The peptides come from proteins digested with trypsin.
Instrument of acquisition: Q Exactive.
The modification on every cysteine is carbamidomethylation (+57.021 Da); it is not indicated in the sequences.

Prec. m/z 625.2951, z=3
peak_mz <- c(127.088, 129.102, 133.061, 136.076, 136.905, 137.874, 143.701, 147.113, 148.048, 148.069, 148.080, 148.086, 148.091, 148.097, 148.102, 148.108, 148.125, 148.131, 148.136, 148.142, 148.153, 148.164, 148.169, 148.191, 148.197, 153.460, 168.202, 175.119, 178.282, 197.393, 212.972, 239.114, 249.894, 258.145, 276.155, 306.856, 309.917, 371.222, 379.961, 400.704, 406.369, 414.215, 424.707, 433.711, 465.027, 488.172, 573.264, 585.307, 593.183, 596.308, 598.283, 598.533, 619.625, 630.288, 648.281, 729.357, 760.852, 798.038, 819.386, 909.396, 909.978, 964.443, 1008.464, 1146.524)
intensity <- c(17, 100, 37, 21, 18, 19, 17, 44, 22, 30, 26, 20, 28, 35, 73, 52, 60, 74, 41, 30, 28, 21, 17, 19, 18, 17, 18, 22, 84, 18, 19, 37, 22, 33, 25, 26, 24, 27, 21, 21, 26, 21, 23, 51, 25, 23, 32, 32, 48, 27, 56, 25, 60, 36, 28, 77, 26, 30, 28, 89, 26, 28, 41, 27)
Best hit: HTVEYVHVNFNEEEK - 0.99
Molecular formula: C83H120N22O28
Calculated monoisotopic mass: 1872.8642 Da
Precursor error: -0.4 ppm
Backbone bonds with an ion: 8 of 14
Peak assignments:
- 147.113: y_1+
- 276.155: y_2+
- 648.281: y_5+
- 909.396: y_7+
- 1008.464: y_8+
- 573.264: y_9++
- 239.114: b_2+
- 630.288: b_5+
- 729.357: b_6+
- 433.711: b_7++
- 129.102: y_1-H2O+
- 258.145: y_2-H2O+
- 424.707: b_7-H2O++
- 619.625: parent-NH3+++
- 136.076: Imm-Y